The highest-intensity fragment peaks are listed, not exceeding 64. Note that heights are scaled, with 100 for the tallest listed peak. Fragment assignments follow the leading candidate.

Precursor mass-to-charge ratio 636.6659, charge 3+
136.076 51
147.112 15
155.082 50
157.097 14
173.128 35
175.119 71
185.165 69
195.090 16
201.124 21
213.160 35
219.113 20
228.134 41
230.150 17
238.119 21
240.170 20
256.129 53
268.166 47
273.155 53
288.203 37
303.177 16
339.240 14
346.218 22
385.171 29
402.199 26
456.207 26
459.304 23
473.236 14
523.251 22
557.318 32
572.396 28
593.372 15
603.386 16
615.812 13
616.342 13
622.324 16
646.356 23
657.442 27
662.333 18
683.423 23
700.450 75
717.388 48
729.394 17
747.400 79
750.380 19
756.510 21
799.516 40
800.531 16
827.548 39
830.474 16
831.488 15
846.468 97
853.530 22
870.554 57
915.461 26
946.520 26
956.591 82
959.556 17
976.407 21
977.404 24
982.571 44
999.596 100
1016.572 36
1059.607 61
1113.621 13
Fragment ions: 136.076 (immonium Y) | 173.128 (a2+) | 175.119 (y1+) | 201.124 (b2+) | 288.203 (y2+) | 616.342 (y5+) | 717.388 (y6+) | 830.474 (y7+) | 915.461 (b8+)
Leading candidate: SLDKENK(+43.01)GYITVNDLR, very low or SLDK(+43.01)ENKGYITVNDLR, very low
Precursor neutral mass: 1906.976 Da

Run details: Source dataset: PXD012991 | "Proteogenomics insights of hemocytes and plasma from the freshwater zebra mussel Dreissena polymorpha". In terms of species, the sample is from Dreissena polymorpha. Protein cleavage by trypsin. Analysis was carried out on Q Exactive.